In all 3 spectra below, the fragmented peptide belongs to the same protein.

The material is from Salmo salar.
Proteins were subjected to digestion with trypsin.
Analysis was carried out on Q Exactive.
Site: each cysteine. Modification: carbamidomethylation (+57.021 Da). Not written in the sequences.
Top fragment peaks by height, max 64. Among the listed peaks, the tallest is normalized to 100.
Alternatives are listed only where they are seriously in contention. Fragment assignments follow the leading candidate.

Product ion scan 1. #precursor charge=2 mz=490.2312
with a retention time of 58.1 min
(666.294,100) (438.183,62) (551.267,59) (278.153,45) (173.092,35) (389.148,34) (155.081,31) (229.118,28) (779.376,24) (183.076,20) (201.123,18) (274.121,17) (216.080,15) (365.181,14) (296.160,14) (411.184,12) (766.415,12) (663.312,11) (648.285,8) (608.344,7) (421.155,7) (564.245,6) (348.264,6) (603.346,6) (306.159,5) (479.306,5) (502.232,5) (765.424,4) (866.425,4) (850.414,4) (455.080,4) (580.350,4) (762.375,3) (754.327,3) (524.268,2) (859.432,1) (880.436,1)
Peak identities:
173.092	a2
183.076	b2-H2O
201.123	LD-CO internal
229.118	LD internal
274.121	LC internal
278.153	y2
296.160	b3-H2O
389.148	DLC internal
411.184	b4-H2O
421.155	y3-NH3
438.183	y3
502.232	LDLC internal
524.268	b5-H2O
551.267	y4
648.285	y5-H2O
666.294	y5
779.376	y6
850.414	y7
Interpretation: EALDLCMK
Probability: 99%
Runners-up: n/a

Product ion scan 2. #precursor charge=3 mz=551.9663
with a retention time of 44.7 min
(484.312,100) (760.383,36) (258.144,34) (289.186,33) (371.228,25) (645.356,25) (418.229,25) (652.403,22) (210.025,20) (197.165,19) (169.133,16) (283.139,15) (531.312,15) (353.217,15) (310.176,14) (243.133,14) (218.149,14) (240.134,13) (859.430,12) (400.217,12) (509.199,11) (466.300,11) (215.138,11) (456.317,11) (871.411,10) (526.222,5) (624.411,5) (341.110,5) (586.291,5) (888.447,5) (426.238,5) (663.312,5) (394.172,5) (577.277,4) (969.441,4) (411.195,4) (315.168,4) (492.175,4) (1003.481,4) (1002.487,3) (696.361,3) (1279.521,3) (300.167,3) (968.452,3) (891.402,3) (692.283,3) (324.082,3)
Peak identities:
215.138	EL-CO internal
218.149	y2
240.134	b2-H2O
243.133	EL internal
258.144	b2
283.139	PAN internal
289.186	y3
353.217	b3-H2O
371.228	b3
400.217	y4-H2O
411.195	PANQ internal
418.229	y4
456.317	a4
466.300	b4-H2O
484.312	b4
526.222	PANQD internal
531.312	y5
577.277	y11-NH3^2
624.411	a6
645.356	y6
652.403	b6
760.383	y7
871.411	y8-NH3
888.447	y8
1002.487	y9
1003.481	y9 M+1
Interpretation: KELLPANQDNLEAAK
Probability: 99%
Runners-up: n/a

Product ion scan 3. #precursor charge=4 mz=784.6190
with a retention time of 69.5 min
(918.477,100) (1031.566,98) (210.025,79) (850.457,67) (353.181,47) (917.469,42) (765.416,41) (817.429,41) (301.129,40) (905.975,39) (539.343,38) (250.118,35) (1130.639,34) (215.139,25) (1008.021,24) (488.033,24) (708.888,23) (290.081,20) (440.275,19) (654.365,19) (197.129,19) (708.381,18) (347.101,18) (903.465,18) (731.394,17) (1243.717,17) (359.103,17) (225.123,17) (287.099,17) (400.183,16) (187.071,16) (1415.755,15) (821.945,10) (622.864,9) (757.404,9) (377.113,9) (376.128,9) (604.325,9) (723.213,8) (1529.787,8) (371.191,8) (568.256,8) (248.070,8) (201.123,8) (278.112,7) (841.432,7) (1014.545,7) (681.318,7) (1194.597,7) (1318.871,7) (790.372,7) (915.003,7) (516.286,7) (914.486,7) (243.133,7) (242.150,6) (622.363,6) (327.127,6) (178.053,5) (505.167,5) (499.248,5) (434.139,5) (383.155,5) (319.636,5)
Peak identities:
187.071	GE internal
215.139	a2
225.123	b2-H2O
242.150	LQ internal
243.133	b2
248.070	SC internal
287.099	NGD internal
290.081	CE internal
347.101	CGE internal
353.181	b3-H2O
359.103	CES-H2O internal
371.191	b3
376.128	SQC internal
377.113	CES internal
400.183	LNGD internal
440.275	y3
505.167	SQCE internal
516.286	y8^2
539.343	y4
622.363	y10^2
622.864	y10^2 M+1
654.365	y5
708.381	y12^2
708.888	y12^2 M+1
765.416	y13^2
817.429	y6
821.945	y14^2
850.457	y15^2
905.975	y16-NH3^2
914.486	y16^2
918.477	y7
1014.545	y8-NH3
1031.566	y8
1130.639	y9
1243.717	y10
1415.755	y12
1529.787	y13
Interpretation: ELQSQCESCGEQGLNGDLVITYDVHRK
Probability: 99%
Runners-up: n/a

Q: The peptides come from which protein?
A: Inter-alpha-trypsin inhibitor heavy chain H3 isoform X1 (LOC106565161, A0A1S3L906).

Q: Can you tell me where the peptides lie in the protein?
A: ELQSQCESCGEQGLNGDLVITYDVHRK (217-243), KELLPANQDNLEAAK (321-335), EALDLCMK (558-565).

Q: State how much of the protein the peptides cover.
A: Sequence coverage is 6% (50 of 908 residues).